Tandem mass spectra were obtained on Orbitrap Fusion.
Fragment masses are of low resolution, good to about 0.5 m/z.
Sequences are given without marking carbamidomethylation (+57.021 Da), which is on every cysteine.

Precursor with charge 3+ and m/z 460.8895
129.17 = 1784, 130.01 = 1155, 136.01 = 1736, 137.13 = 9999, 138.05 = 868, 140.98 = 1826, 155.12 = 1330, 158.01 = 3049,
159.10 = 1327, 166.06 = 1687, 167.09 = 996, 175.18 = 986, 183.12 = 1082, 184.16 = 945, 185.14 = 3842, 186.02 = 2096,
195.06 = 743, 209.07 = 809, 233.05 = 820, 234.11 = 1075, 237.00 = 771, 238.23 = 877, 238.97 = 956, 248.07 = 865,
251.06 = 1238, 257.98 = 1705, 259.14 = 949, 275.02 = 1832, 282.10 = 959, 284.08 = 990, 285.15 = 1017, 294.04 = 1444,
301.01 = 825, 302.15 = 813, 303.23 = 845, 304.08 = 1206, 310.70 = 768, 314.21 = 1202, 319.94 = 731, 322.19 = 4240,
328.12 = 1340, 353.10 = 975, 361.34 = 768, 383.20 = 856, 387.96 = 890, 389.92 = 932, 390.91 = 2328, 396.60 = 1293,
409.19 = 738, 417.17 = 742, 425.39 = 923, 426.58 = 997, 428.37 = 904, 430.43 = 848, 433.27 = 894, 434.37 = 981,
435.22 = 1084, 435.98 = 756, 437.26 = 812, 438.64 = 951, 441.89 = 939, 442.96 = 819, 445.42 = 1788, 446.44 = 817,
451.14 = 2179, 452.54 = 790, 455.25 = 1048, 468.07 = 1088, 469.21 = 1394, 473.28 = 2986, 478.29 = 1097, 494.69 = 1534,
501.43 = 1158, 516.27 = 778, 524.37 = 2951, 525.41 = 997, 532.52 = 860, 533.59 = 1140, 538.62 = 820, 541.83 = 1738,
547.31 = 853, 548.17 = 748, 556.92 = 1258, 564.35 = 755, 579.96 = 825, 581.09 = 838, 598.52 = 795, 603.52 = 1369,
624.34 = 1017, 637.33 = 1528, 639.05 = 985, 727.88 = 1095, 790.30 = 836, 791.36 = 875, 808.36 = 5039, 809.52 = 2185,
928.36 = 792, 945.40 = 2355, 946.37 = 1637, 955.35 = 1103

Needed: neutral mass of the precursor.
1379.647 Da, which is the difference m/z − 1.00728 multiplied by 3.

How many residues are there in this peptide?
Residues: 11.

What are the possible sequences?
NAIHHGNWEHR[Label:13C(6)15N(4)] - very strong, 99%

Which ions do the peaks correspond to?
808.36 [y6+], 322.19 [y2+], 185.14 [y1+], 158.01 [a2+], 473.28 [y7++], 945.40 [y7+], 809.52 [y6+ 13C], 451.14 [y3+], 541.83 [y8++], 946.37 [y7+ 13C], 637.33 [y4+], 159.10 [imm W], 282.10 [b3-NH3+], 598.52 [y9++], 928.36 [y7-NH3+]